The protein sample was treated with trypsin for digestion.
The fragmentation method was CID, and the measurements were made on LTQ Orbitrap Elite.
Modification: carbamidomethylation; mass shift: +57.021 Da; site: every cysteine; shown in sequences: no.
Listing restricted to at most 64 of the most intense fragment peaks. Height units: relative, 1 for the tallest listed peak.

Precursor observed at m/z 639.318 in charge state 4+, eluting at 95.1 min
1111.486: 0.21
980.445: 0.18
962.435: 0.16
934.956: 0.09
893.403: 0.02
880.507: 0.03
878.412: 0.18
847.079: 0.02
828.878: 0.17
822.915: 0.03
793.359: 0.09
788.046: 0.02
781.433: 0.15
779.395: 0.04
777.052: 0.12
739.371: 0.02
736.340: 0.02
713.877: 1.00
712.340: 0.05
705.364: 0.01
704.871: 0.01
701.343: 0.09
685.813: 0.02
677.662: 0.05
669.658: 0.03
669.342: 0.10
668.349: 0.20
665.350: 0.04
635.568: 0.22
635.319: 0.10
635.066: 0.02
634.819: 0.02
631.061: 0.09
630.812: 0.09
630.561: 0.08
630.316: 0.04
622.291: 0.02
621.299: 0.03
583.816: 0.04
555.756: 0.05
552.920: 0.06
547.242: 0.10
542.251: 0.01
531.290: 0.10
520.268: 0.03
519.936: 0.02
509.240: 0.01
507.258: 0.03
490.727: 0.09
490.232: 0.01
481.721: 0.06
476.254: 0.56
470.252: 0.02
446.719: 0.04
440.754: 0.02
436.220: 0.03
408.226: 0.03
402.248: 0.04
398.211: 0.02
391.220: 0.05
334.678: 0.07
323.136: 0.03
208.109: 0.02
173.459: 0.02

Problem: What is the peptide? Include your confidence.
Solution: QPNLADRDSMPYTNAVIHEVQR
Certainty: 0.99
Other possibilities: none found

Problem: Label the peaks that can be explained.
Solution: 208.109 is b2-18, 323.136 is b3-17, 334.678 is y5^2, 391.220 is y6^2, 398.211 is b7^2, 402.248 is y3, 436.220 is b4-17, 440.754 is y7^2, 446.719 is b8-18^2, 476.254 is y12^3, 490.232 is b9-18^2, 490.727 is b9-17^2, 507.258 is b5-17, 519.936 is y13^3, 520.268 is y13^3 13C, 531.290 is y4, 555.756 is b10-18^2, 583.816 is y10^2, 621.299 is b6-18, 622.291 is b6-17, 634.819 is prec-18^4, 635.066 is prec-17^4, 665.350 is y11^2, 668.349 is y5, 677.662 is y17^3, 685.813 is b12-18^2, 701.343 is y18^3, 704.871 is y12-18^2, 705.364 is y12-17^2, 713.877 is y12^2, 736.340 is b13-18^2, 777.052 is y20^3, 779.395 is y13^2, 781.433 is y6, 793.359 is b14-18^2, 822.915 is y14^2, 828.878 is b15-18^2, 878.412 is b16-18^2, 880.507 is y7, 934.956 is b17-18^2, 980.445 is b9-17, 1111.486 is b10-17

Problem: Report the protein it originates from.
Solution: unspecific monooxygenase (Cyp2j9, Q9CRQ9), residues 377 to 398.

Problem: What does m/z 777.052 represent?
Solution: The identity of the m/z 777.052 peak is y20^3: the last 20 residues (NLADRDSMPYTNAVIHEVQR), charge 3+.

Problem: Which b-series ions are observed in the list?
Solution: b7.